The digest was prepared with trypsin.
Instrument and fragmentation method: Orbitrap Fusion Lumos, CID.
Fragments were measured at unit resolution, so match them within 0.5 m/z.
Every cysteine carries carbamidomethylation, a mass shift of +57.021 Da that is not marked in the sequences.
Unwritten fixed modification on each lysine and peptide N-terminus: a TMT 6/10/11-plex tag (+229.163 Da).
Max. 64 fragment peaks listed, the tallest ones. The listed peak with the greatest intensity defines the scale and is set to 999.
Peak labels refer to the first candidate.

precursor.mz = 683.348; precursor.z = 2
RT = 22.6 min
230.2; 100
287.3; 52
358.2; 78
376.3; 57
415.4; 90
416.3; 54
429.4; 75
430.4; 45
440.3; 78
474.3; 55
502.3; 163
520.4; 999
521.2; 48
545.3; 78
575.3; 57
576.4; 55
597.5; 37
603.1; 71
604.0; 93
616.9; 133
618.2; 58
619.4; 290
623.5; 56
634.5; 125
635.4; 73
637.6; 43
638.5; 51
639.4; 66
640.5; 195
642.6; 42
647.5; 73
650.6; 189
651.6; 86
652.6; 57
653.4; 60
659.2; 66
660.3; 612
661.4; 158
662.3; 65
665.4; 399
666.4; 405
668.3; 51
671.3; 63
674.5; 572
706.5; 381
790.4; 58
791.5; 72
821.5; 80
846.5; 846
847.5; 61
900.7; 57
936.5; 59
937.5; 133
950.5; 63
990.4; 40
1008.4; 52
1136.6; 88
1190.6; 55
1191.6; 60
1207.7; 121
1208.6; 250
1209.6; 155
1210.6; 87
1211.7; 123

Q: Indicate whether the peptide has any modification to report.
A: No modification to report.

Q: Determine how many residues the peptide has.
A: 9 amino acid residues.

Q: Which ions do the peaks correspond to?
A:
376.3	y1 +K
520.4	y3 +GS
706.5	y5 +AD
821.5	y6 +D
950.5	y7 +E
287.3	b1 +G
545.3	b3 +EE
660.3	b4 +D
846.5	b6 +AD
990.4	b8 +GS
358.2	y1-H2O
502.3	y3-H2O
674.5	precursor-H2O++
521.2	y3 iso1
661.4	b4 iso1
847.5	b6 iso1

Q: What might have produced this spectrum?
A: {"GEEDADGSK": 0.99}

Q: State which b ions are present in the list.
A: b1, b3, b4, b6 and b8.

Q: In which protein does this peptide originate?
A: Eukaryotic translation initiation factor 4 gamma 1 (EIF4G1, Q04637), residues 748 to 756.